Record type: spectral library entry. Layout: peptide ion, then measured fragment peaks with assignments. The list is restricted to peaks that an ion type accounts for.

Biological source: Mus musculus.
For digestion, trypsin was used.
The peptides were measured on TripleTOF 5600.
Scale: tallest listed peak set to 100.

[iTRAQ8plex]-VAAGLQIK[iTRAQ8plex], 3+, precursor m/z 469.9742
101.071	5	imm Q
129.066	4	int. AG
305.212	21	cleaved tag
376.286	16	a_1
403.280	4	y_4++
404.280	66	b_1
447.323	5	a_2
451.317	72	y_1
475.317	46	b_2
518.359	6	a_3
546.352	30	b_3
564.398	23	y_2
603.375	100	b_4
674.449	5	y_3-H2O
675.436	13	y_3-NH3
692.461	5	y_3
716.458	17	b_5
844.515	11	b_6
Confidence in the match: 0.99

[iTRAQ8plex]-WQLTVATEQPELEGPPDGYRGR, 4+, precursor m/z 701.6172
159.090	20	imm W
175.120	15	y_1
310.142	22	int. PPD
463.303	13	a_1
491.289	39	b_1
552.257	14	y_10++
591.292	28	y_5-NH3
608.328	82	y_5
619.351	100	b_2
732.432	15	b_3
815.471	24	b_4-H2O
833.482	30	b_4
850.404	13	y_15++
936.462	30	y_17++
957.446	22	y_9-NH3
974.481	18	y_9
1003.579	20	b_6
1086.497	14	y_10-NH3
1441.760	15	b_10-NH3
1442.713	91	y_13
1553.744	33	y_14-NH3
1570.768	23	y_14
1853.857	15	y_17-H2O
2072.032	28	y_19
Confidence in the match: 0.99